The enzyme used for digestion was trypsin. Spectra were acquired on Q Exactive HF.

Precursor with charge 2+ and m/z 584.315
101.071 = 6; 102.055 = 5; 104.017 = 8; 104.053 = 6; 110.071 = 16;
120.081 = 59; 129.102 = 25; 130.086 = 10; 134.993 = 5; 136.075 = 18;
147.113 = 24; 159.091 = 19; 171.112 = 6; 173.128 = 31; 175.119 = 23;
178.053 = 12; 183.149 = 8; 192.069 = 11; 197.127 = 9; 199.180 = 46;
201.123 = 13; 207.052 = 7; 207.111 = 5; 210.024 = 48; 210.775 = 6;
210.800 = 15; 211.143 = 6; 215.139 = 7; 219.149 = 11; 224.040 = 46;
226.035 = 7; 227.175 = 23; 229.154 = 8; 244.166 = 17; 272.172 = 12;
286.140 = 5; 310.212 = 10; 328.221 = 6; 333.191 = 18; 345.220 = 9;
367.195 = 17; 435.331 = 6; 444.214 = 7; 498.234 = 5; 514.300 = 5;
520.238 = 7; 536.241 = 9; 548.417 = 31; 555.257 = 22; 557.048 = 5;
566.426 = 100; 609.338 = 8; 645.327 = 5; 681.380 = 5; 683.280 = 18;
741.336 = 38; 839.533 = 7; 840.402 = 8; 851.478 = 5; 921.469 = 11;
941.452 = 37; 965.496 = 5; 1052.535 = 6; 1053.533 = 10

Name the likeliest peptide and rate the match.
ILTVWGMGYK (very strong)

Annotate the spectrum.
a2 = 199.18, y6 = 741.34, y8 = 941.45, y1-H2O = 129.10, y1 = 147.11, b2 = 227.18, y5 = 555.26, imm W = 159.09, imm Y = 136.08, y3 = 367.20, y1-NH3 = 130.09, b3-H2O = 310.21, y7 = 840.40, b3 = 328.22, imm M = 104.05, y4 = 498.23

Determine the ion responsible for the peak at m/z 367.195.
Assignment for m/z 367.195: y3, i.e. the last 3 residues (GYK), charge 1+.

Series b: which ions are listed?
b2 and b3.